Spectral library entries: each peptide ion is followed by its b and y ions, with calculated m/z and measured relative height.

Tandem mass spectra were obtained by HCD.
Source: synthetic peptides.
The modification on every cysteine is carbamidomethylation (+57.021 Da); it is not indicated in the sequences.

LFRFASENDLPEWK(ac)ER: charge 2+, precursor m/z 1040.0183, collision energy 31
    175.1190|23 "y1"
    261.1598|8 "b2"
    417.2609|14 "b3"
    660.3464|28 "y4"
    851.4410|9 "b7"
    886.4418|28 "y6"
    909.9421|3 "y14++"
    983.4763|6 "y15++"
    999.5258|89 "y7"
    1080.5109|100 "b9"
    1114.5527|3 "y8"
    1193.5950|17 "b10"
    1228.5957|12 "y9"
    1419.6903|16 "b12"
    1444.6703|7 "y11"
    1515.7074|8 "y12"
    1662.7759|3 "y13"

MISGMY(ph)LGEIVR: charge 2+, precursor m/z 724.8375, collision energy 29
    175.1190|11 "y1"
    245.1318|24 "b2"
    274.1874|5 "y2"
    332.1638|8 "b3"
    387.2714|7 "y3"
    516.3140|2 "y4"
    530.7485|14 "y8++"
    559.2592|9 "y9++"
    573.3355|26 "y5"
    602.7752|32 "y10++"
    659.3173|5 "y11++"
    686.4196|28 "y6"
    763.2554|2 "b6"
    929.4492|36 "y7"
    1060.4897|12 "y8"
    1117.5111|32 "y9"
    1204.5432|100 "y10"
    1317.6272|5 "y11"

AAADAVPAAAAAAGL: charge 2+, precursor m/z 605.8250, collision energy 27
    132.1019|24 "y1"
    143.0815|25 "b2"
    189.1234|52 "y2"
    214.1186|18 "b3"
    260.1605|24 "y3"
    329.1456|37 "b4"
    331.1976|9 "y4"
    400.1827|53 "b5"
    402.2347|9 "y5"
    473.2718|9 "y6"
    499.2511|56 "b6"
    544.3090|4 "y7"
    596.3038|4 "b7"
    615.3461|1 "y8"
    667.3409|7 "b8"
    712.3988|100 "y9"
    738.3781|18 "b9"
    809.4152|27 "b10"
    811.4672|4 "y10"
    880.4523|21 "b11"
    951.4894|13 "b12"
    1022.5266|4 "b13"
    1079.5480|5 "b14"

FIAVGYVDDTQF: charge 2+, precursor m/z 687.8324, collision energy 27
    166.0863|100 "y1"
    261.1598|75 "b2"
    294.1448|38 "y2"
    332.1969|74 "b3"
    395.1925|10 "y3"
    431.2653|22 "b4"
    488.2867|8 "b5"
    625.2464|8 "y5"
    651.3501|39 "b6"
    724.3148|14 "y6"
    750.4185|19 "b7"
    865.4454|9 "b8"
    944.3996|7 "y8"
    980.4724|21 "b9"
    1043.4680|6 "y9"
    1081.5200|13 "b10"
    1209.5786|9 "b11"

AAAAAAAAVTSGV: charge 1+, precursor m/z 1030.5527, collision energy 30
    143.0815|3 "b2"
    214.1186|9 "b3"
    285.1557|25 "b4"
    356.1928|51 "b5"
    363.1874|4 "y4"
    427.2299|71 "b6"
    498.2671|100 "b7"
    569.3042|63 "b8"
    668.3726|15 "b9"
    769.4203|5 "b10"

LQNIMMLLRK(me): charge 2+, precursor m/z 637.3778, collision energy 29
    161.1284|4 "y1"
    242.1499|55 "b2"
    317.2296|4 "y2"
    356.1928|40 "b3"
    469.2769|10 "b4"
    516.8065|32 "y8++"
    543.3977|7 "y4"
    557.3172|4 "b9++"
    580.8358|60 "y9++"
    674.4382|28 "y5"
    805.4786|92 "y6"
    918.5627|26 "y7"
    1032.6057|100 "y8"
    1113.6271|6 "b9"

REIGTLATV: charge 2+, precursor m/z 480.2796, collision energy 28
    118.0863|23 "y1"
    219.1339|45 "y2"
    335.6978|4 "b6++"
    371.2163|4 "b7++"
    399.2350|5 "b3"
    421.7402|13 "b8++"
    557.3042|21 "b5"
    670.3882|59 "b6"
    741.4254|100 "b7"
    842.4730|28 "b8"

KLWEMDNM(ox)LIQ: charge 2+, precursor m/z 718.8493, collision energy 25
    147.0764|70 "y1"
    242.1863|2 "b2"
    260.1605|36 "y2"
    373.2445|2 "y3"
    428.2656|6 "b3"
    459.2129|4 "b7++"
    532.7306|84 "b8++"
    557.3082|6 "b4"
    589.2726|38 "b9++"
    645.8147|14 "b10++"
    688.3487|8 "b5"
    749.3498|2 "y6"
    803.3756|6 "b6"
    880.3903|2 "y7"
    917.4186|9 "b7"
    1009.4329|2 "y8"
    1064.4540|49 "b8"
    1177.5381|100 "b9"
    1195.5122|1 "y9"
    1290.6221|74 "b10"

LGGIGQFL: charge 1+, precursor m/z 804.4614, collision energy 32
    132.1019|22 "y1"
    171.1128|30 "b2"
    228.1343|85 "b3"
    279.1703|100 "y2"
    341.2183|39 "b4"
    398.2398|17 "b5"
    407.2289|20 "y3"
    464.2504|19 "y4"
    526.2984|38 "b6"
    577.3344|6 "y5"
    634.3559|6 "y6"
    673.3668|30 "b7"
    691.3774|7 "y7"

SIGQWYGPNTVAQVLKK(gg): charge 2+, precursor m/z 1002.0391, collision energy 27
    201.1234|23 "b2"
    258.1448|3 "b3"
    261.1557|25 "y1"
    386.2034|22 "b4"
    389.2507|41 "y2"
    502.3347|30 "y3"
    572.2827|29 "b5"
    601.4032|16 "y4"
    606.3589|2 "y10++"
    634.8697|7 "y11++"
    716.4014|7 "y12++"
    729.4617|12 "y5"
    735.3461|16 "b6"
    792.3675|10 "b7"
    800.4988|34 "y6"
    809.4410|18 "y13++"
    873.4703|3 "y14++"
    899.5673|9 "y7"
    901.9810|14 "y15++"
    1000.6149|9 "y8"
    1114.6578|3 "y9"
    1203.5793|5 "b11"
    1211.7107|45 "y10"
    1268.7321|100 "y11"
    1274.6165|3 "b12"
    1431.7954|56 "y12"
    1501.7434|3 "b14"
    1614.8275|3 "b15"
    1617.8748|17 "y13"

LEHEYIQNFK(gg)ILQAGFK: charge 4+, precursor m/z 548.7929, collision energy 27
    147.1128|27 "y1"
    243.1339|9 "b2"
    294.1812|11 "y2"
    351.2027|29 "y3"
    380.1928|12 "b3"
    393.1951|13 "b6++"
    422.2398|100 "y4"
    509.2354|19 "b4"
    509.8058|24 "y8++"
    514.2458|11 "b8++"
    550.2984|82 "y5"
    583.3400|50 "y9++"
    640.3615|36 "y10++"
    663.3824|97 "y6"
    672.2988|88 "b5"
    693.6935|44 "y16+++"
    704.3908|13 "y11++"
    708.8489|35 "b10++"
    776.4665|57 "y7"
    785.3828|56 "b6"
    821.9330|11 "b12++"
    913.4414|23 "b7"
    1018.6044|15 "y8"
    1027.4844|11 "b8"
    1174.5527|23 "b9"

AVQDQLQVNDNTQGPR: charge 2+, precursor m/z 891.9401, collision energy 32
    171.1128|18 "b2"
    175.1190|4 "y1"
    272.1717|10 "y2"
    299.1714|22 "b3"
    329.1932|35 "y3"
    414.1983|17 "b4"
    457.2518|13 "y4"
    542.2569|17 "b5"
    558.2994|11 "y5"
    655.3409|20 "b6"
    672.3423|38 "y6"
    783.3995|6 "b7"
    787.3693|21 "y7"
    806.8873|2 "y14++"
    856.4215|2 "y15++"
    882.4680|5 "b8"
    901.4122|100 "y8"
    1000.4807|81 "y9"
    1128.5392|87 "y10"
    1225.5808|2 "b11"
    1241.6233|52 "y11"
    1369.6819|12 "y12"
    1484.7089|25 "y13"
    1612.7673|2 "y14"

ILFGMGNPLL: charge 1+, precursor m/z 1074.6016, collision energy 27
    227.1754|12 "b2"
    245.1860|11 "y2"
    342.2387|100 "y3"
    374.2438|5 "b3"
    431.2653|10 "b4"
    456.2816|19 "y4"
    562.3058|14 "b5"
    619.3272|14 "b6"
    644.3436|12 "y6"
    701.3651|31 "y7"
    733.3702|76 "b7"
    848.4335|37 "y8"
    943.5070|73 "b9"
    961.5176|25 "y9"